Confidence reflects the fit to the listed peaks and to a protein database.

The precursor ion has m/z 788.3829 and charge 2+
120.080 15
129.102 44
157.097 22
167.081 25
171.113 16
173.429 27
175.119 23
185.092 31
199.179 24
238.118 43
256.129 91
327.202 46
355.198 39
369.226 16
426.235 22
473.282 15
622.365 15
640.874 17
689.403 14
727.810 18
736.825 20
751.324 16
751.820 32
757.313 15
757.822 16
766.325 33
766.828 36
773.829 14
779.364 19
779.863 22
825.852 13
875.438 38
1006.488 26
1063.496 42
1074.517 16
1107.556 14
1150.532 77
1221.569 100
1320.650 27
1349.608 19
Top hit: PSAVASGMSWEAGGIR (99%)
Formula: C67H106N20O22S
Calculated monoisotopic mass: 1574.7511 Da
Error: +0.1 ppm
Backbone bonds with an ion: 9 of 15
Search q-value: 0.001
From protein: Isoform PKP3b of Plakophilin-3 (PKP3, Q9Y446-2)
Location: 8-23
Annotation: 157.097 a2, 167.081 b2-H2O, 171.113 internal AV, 175.119 y1, 185.092 b2, 238.118 b3-H2O, 256.129 b3, 327.202 a4, 355.198 b4, 426.235 b5, 473.282 y5, 779.863 p-NH3^2, 875.438 y8, 1006.488 y9, 1063.496 y10, 1150.532 y11, 1221.569 y12, 1320.650 y13

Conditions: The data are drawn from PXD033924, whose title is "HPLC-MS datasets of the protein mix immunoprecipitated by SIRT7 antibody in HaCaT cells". This sample is of Homo sapiens origin. Recorded for this sample: strain: HaCaT; material: keratinocyte cell lysate; medium: DMEM with 10% fetal bovine serum. Enzymatic digestion was performed using trypsin. Acquisition details: instrument Orbitrap Fusion, fragmentation HCD.